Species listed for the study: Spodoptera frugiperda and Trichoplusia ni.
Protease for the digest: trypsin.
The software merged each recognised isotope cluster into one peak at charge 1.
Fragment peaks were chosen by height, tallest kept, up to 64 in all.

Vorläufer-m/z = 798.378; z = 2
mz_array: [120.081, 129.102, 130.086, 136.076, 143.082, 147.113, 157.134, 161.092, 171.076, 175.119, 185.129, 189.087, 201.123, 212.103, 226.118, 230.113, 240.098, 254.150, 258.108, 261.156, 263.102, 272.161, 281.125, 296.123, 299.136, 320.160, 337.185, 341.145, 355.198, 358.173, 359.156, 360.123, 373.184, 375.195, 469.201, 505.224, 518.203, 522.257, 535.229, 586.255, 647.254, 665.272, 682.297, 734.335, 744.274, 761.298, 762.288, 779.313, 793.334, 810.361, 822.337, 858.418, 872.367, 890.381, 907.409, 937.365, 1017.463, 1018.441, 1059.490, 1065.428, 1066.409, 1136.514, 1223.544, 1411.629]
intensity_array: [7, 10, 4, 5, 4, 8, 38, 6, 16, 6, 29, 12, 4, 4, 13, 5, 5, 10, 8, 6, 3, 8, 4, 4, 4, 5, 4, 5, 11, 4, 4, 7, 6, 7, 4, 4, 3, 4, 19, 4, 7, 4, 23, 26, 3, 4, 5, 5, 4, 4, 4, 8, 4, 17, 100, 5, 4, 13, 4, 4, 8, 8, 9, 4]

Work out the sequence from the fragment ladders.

Precursor record: m/z 798.378 | charge 2+ | neutral mass 1594.741 Da.

The y ions, taken from the C-terminus, build up from water plus a proton (19.018):
y1 147.113: +128.095 = K
y2 261.156: +114.043 = N
y3 375.195: +114.039 = N
y4 535.229: +160.034 = C(+57.02)
y5 682.297: +147.068 = F
y6 810.361: +128.064 = Q
y7 907.409: +97.048 = P
y9 1136.514: +229.105 = a gap that could be Q + T
y10 1223.544: +87.030 = S
y12 1411.629: +188.085 = a gap that could be S + T
Taking the last y ion from MH+ leaves 184.12 = a gap that could be A + L/I

b series, N-terminal end first, starting from the mass of a proton (1.007):
b2 185.129: +184.122 = a gap that could be A + L/I
b3 272.161: +87.032 = S

Between the cleavages of b 272.161 and y 1223.544, by the precursor mass: 101.05 = T

Putting the steps together: {184.122}STS{229.105}PQFC[Carbamidomethyl]NNK. This is not a full sequence.

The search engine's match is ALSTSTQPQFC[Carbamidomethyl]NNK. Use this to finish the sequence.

184.122 = AL (calculated 184.121)
229.105 = TQ (calculated 229.106)
Peptide mass: 1594.741 Da (calculated).

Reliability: 0.99
Peak annotations: immonium F (120.081), y1-H2O (129.102), y1-NH3 (130.086), y1 (147.113), a2 (157.134), int ST-CO (161.092), int ST-H2O (171.076), b2 (185.129), int ST (189.087), int LS (201.123), int TQ-H2O (212.103), int QP (226.118), int TQ (230.113), b3-H2O (254.150), y2 (261.156), b3 (272.161), b4-H2O (355.198), y3-NH3 (358.173), int PQF (373.184), y3 (375.195), y4-NH3 (518.203), y4 (535.229), y5-NH3 (665.272), y5 (682.297), int PQFC[Carbamidomethyl]NN (761.298), y6-NH3 (793.334), y6 (810.361), y7-NH3 (890.381), y7 (907.409), y8-NH3 (1018.441), y9 (1136.514), y10 (1223.544), y12 (1411.629)